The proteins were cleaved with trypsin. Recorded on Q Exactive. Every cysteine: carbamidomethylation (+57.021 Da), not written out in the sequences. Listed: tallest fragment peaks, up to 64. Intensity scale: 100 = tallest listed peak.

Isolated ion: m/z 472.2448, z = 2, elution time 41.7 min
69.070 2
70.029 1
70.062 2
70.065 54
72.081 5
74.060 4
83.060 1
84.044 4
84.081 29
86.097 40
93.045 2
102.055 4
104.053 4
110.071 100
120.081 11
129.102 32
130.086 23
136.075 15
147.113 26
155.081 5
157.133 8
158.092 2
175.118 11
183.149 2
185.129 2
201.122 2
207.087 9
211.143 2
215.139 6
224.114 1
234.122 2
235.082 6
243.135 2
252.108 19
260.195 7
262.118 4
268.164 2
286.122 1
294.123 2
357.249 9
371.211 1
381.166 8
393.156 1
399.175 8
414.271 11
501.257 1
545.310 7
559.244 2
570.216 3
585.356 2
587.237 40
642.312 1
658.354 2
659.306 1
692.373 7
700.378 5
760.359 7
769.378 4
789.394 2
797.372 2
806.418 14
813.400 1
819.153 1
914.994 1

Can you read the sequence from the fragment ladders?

Neutral precursor mass: 942.475 Da, from m/z 472.2448 at charge 2+.

The y series is read from the C-terminus and starts from water plus a proton (19.018):
y1 147.113: +128.095 = K
y2 260.195: +113.082 = L/I
y3 357.249: +97.054 = P
y4 414.271: +57.022 = G
y5 545.310: +131.039 = M
y6 692.373: +147.063 = F
y7 806.418: +114.045 = N
From the last y ion to the whole peptide (MH+): 137.06 = H

For the b series, read from the N-terminus and start from a proton (1.007):
b2 252.108: +251.101 = perhaps H + N (order unknown)
b3 399.175: +147.067 = F
b5 587.237: +188.062 = perhaps G + M, or S + T (order unknown)
b7 797.372: +210.135 = perhaps L/I + P (order unknown)
Gap from the last b ion to MH+ - H2O: 128.10 = K

The spectrum is assigned to HNFMGPLK, calculated mass 942.475 Da. The steps do not tell L from I, so the letters chosen there are not shown by the ladders.

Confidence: 99%
Assigned peaks: y1 at 147.113; y2 at 260.195; y3 at 357.249; y4 at 414.271; y5 at 545.310; y6 at 692.373; y7 at 806.418; b2 at 252.108; b3 at 399.175; b5 at 587.237; b5++ at 294.123; b7 at 797.372; y1-H2O at 129.102; y1-NH3 at 130.086; y7-NH3 at 789.394; b2-NH3 at 235.082; b3-H2O at 381.166; b5-NH3 at 570.216; a2 at 224.114; a5 at 559.244; a7 at 769.378; int(GP) at 155.081; int(PL-CO) at 183.149; int(PL) at 211.143; int(NF-CO) at 234.122; int(NF) at 262.118; int(GPL) at 268.164; int(MGP) at 286.122; int(NFM) at 393.156; imm(P) at 70.065; imm(K-NH3) at 84.081; imm(L/I) at 86.097; imm(M) at 104.053; imm(H) at 110.071; imm(F) at 120.081